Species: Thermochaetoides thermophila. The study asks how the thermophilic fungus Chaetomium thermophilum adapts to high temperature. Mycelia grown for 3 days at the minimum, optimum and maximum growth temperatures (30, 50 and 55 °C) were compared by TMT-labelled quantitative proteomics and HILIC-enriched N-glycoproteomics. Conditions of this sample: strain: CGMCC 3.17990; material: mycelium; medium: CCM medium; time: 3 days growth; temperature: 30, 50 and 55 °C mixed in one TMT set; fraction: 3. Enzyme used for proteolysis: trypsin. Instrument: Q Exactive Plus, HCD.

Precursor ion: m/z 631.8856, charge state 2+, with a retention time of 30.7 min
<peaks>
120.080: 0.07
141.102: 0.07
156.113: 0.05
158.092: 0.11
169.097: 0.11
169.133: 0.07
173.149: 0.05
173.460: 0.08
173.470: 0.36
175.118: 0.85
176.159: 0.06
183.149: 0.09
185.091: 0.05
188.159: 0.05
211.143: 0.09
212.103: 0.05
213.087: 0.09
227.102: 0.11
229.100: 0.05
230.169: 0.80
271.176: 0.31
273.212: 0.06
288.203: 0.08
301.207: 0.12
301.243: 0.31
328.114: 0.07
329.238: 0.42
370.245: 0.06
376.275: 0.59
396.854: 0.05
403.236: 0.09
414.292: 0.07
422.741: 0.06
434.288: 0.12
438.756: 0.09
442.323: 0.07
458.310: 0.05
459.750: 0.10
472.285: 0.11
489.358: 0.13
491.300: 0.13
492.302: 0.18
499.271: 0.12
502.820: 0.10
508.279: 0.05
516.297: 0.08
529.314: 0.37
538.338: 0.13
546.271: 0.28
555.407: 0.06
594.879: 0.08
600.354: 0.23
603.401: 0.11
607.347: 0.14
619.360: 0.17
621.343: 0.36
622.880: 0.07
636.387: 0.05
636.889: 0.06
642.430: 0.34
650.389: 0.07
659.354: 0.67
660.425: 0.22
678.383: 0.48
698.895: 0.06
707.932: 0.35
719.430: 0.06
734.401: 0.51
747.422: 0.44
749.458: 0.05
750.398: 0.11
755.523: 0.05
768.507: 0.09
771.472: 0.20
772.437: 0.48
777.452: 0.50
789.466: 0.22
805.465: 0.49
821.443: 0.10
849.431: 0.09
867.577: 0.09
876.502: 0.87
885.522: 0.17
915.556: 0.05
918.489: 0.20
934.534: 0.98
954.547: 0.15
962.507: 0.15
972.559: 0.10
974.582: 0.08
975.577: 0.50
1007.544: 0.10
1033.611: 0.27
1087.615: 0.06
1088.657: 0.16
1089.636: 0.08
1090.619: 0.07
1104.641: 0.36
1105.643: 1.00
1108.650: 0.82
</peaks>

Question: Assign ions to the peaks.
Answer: y1-NH3 (158.092) | y1 (175.118) | cleaved tag (230.169) | y2-NH3 (271.176) | y2 (288.203) | a1 (301.243) | b1 (329.238) | y3-NH3 (370.245) | y4 (458.310) | b2 (492.302) | b3 (621.343) | parent-H2O++ (622.880) | y6 (642.430) | y7 (771.472) | b5 (805.465) | b6 (876.502) | y8 (934.534) | b7 (975.577) | b8 (1088.657)

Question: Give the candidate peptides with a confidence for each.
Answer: (tmt)-VYELAAVLR - 99%

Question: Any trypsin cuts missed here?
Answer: No, none.

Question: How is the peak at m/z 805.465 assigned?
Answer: The peak at m/z 805.465 belongs to b5, i.e. the first 5 residues (VYELA), charge 1+.

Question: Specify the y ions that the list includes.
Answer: y1, y2, y4, y6, y7 and y8.

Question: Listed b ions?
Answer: b1, b2, b3, b5, b6, b7 and b8.